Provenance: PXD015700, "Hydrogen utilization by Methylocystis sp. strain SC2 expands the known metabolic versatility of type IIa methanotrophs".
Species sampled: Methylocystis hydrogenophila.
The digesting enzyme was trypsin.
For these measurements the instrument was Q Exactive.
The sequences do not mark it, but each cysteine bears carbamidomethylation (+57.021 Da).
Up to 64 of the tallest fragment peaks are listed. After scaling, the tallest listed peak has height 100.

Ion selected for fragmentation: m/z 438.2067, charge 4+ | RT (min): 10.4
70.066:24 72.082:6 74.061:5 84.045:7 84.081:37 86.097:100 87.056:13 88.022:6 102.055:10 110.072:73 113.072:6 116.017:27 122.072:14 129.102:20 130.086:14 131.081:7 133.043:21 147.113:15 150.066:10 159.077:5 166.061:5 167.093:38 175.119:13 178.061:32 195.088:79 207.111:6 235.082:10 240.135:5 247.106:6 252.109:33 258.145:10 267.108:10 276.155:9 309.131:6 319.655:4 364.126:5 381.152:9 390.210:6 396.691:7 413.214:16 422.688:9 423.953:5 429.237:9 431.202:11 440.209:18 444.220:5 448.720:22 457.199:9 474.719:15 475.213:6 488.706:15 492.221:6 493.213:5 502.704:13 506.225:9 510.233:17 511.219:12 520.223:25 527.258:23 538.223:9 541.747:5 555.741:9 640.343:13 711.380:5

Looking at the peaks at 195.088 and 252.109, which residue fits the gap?
The two peaks differ by 57.021; this matches glycine (G), residue mass 57.021.

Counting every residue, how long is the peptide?
Its length is 16 residues.

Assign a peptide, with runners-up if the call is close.
GHGTERPGSCALNHEK [99%]

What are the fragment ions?
70.066 (P immonium); 74.061 (y1++); 84.045 (E-H2O immonium); 84.081 (K-NH3 immonium); 86.097 (L/I immonium); 87.056 (N immonium); 102.055 (E immonium); 110.072 (H immonium); 129.102 (y1-H2O+); 130.086 (y1-NH3+); 131.081 (internal GT-CO); 133.043 (C(cam) immonium); 147.113 (y1+); 159.077 (internal GT); 167.093 (a2+); 195.088 (b2+); 207.111 (y3++); 252.109 (b3+); 258.145 (y2-H2O+); 267.108 (internal HE); 276.155 (y2+); 319.655 (b6++); 381.152 (internal NHE); 396.691 (b8++); 413.214 (y3+); 423.953 (y15++++); 431.202 (b9-H2O++); 440.209 (b9++); 444.220 (internal GTER); 492.221 (b14+++); 510.233 (y4-NH3+); 511.219 (b10-H2O++); 520.223 (b10++); 527.258 (y4+); 555.741 (b11++); 640.343 (y5+); 711.380 (y6+)